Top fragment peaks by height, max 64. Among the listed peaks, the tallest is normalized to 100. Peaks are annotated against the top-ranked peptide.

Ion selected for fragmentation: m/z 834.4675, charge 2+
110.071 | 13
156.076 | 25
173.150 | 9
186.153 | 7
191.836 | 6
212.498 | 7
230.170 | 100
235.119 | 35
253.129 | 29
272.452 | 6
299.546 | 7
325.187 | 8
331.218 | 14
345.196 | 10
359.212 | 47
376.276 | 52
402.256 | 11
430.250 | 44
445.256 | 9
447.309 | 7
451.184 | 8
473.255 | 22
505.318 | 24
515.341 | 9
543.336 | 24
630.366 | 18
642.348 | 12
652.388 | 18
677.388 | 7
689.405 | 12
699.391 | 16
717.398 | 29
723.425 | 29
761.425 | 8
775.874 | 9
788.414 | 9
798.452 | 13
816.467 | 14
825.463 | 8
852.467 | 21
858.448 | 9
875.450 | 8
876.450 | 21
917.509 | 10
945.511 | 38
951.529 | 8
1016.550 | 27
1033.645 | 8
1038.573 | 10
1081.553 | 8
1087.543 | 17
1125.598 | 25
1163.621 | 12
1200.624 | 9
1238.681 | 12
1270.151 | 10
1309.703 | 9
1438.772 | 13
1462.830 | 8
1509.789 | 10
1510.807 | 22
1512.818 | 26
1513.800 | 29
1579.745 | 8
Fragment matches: 376.276 y1 +K[TMT6plex] | 505.318 y2 +E | 652.388 y3 +F | 723.425 y4 +A | 852.467 y5 +E | 951.529 y6 +V | 1038.573 y7 +S | 1125.598 y8 +S | 1238.681 y9 +L | 359.212 b1 +[TMT6plex]-E | 430.250 b2 +A | 543.336 b3 +L | 630.366 b4 +S | 717.398 b5 +S | 816.467 b6 +V | 945.511 b7 +E | 1016.550 b8 +A | 1163.621 b9 +F | 699.391 b5-H2O | 798.452 b6-H2O | 331.218 a1 | 402.256 a2 | 515.341 a3 | 689.405 a5 | 917.509 a7 | 825.463 precursor-H2O++ | 230.170 intact tag
What it could be:
1. [TMT6plex]-EALSSVEAFEK[TMT6plex]: confident, 99%
PTMs: a TMT 6/10/11-plex tag on the N-terminus and a TMT 6/10/11-plex tag on K11 | Elemental formula: C69[13C]8H124N14[15N]2O24 | Theoretical neutral mass: 1666.9183 Da | Explained intensity: 58% | Bonds covered: 10 of 10 | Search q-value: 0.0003 | Protein match: Trafficking protein particle complex subunit 10 (TRAPPC10, A0A8C0PHD2) | Protein positions: 446-456 | Precursor neutral mass: 1666.920 Da | Residues whose order the peaks leave open: none

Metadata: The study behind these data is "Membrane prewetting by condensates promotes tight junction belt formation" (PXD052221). This one is from Canis lupus familiaris. Recorded for this sample: strain: MDCK-II. The protease here was trypsin. The instrument in this experiment was Orbitrap Fusion Lumos.